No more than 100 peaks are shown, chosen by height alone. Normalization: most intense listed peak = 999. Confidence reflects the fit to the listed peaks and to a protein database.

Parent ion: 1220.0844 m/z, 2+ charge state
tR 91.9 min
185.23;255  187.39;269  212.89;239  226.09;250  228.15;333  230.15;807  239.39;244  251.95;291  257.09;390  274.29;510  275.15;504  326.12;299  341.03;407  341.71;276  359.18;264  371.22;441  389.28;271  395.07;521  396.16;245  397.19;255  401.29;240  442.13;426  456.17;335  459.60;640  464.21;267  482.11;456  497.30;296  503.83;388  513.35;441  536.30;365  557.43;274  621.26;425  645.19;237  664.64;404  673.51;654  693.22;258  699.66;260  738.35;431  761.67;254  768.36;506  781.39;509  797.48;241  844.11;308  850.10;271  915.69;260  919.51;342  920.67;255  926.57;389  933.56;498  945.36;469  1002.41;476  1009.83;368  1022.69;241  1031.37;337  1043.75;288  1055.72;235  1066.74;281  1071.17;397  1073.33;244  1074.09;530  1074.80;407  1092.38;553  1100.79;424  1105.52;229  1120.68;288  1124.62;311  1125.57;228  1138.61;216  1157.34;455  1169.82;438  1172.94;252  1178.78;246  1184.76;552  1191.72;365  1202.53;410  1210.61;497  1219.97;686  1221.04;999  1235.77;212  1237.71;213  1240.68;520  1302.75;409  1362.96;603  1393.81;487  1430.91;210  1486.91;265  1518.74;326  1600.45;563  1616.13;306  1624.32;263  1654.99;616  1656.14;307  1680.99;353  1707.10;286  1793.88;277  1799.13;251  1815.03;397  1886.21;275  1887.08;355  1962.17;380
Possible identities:
- LGPASQAC[+57.0215]PALATQFSSDTFDVR (prob. 0.99)
Molecular formula: C105H163N29O36S | Backbone bonds with an ion: 10 of 22 | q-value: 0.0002 | Source protein: Uncharacterized protein (DR_B0089, Q9RZN4) | Neutral mass: 2438.154 Da | Order not fixed by the main ion series: L1-A7, P9-A10, T13-Q14, S16-T19, V22-R23
Fragment annotation:
- 274.29: y2
- 389.28: y3
- 536.30: y4
- 768.36: b8-NH3
- 926.57: y8
- 1055.72: y9-H2O
- 1066.74: b11
- 1073.33: y9
- 1302.75: y11
- 1486.91: y13
- 1654.99: y15
- 1656.14: y15 isotope
- 1815.03: y16

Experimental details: The sample material stems from Deinococcus radiodurans R1 = ATCC 13939 = DSM 20539. Sample details: strain: R1 (ATCC 13939); material: whole-cell lysate; genotype: wild type; treatment: 8-oxoG-modified RNA bait; medium: TGY; time: harvested at OD600 0.8; extract: RNA affinity pull-down eluate. The proteins underwent trypsin digestion. The method of fragmentation was HCD. Fragment tolerance: 0.5 m/z.